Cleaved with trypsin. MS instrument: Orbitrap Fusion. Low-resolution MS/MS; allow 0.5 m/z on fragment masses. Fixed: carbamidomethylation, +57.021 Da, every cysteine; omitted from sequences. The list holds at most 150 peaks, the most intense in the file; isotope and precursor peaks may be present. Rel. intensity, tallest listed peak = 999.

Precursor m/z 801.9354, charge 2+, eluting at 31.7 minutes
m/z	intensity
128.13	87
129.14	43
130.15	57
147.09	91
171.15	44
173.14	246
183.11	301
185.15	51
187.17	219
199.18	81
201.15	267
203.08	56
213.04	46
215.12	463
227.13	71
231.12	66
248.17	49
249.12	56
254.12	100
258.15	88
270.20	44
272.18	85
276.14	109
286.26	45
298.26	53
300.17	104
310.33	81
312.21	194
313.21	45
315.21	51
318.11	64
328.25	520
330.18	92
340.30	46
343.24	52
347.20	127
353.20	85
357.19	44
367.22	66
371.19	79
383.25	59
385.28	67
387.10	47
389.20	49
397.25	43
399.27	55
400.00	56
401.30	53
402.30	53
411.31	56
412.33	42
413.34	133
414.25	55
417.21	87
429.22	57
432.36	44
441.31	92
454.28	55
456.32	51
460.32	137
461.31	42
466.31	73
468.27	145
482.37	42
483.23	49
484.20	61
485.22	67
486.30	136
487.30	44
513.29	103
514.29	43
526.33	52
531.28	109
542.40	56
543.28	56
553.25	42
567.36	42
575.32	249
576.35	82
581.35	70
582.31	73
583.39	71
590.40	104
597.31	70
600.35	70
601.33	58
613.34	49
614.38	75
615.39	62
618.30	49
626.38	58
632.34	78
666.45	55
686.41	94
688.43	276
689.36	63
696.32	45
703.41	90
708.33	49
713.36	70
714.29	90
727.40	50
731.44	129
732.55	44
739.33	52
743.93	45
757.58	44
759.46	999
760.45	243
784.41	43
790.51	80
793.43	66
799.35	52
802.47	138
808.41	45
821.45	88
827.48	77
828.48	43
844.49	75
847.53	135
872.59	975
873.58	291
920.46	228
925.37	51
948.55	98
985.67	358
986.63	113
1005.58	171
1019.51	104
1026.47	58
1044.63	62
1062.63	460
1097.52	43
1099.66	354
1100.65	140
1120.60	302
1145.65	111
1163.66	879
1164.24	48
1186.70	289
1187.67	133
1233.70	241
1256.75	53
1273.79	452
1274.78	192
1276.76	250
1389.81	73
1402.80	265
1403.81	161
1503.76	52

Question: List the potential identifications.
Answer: VTESSNLIALDIAEK [0.99]

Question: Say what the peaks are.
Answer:
y1+ +K: 147.09
y2+ +E: 276.14
y3+ +A: 347.20
y4+ +I: 460.32
y5+ +D: 575.32
y6+ +L: 688.43
y7+ +A: 759.46
y8+ +I: 872.59
y9+ +L: 985.67
y10+ +N: 1099.66
y11+ +S: 1186.70
y12+ +S: 1273.79
y13+ +E: 1402.80
y14+ +T: 1503.76
b2+ +VT: 201.15
b3+ +E: 330.18
b4+ +S: 417.21
b6+ +SN: 618.30
b7+ +L: 731.44
b8+ +I: 844.49
y1-NH3+: 130.15
y2-H2O+: 258.15
b2-H2O+: 183.11
b3-H2O+: 312.21
b4-H2O+: 399.27
b5-H2O+: 486.30
b6-H2O+: 600.35
b7-H2O+: 713.36
b7-NH3+: 714.29
b8-NH3+: 827.48
a2+: 173.14
a4+: 389.20
a6+: 590.40
a7+: 703.41
y4+ 13C: 461.31
b5-H2O+ 13C: 487.30
y5+ 13C: 576.35
y6+ 13C: 689.36
b7+ 13C: 732.55
y7+ 13C: 760.45
b8-NH3+ 13C: 828.48
y8+ 13C: 873.58
y9+ 13C: 986.63
y10+ 13C: 1100.65
y11+ 13C: 1187.67
y12+ 13C: 1274.78
y13+ 13C: 1403.81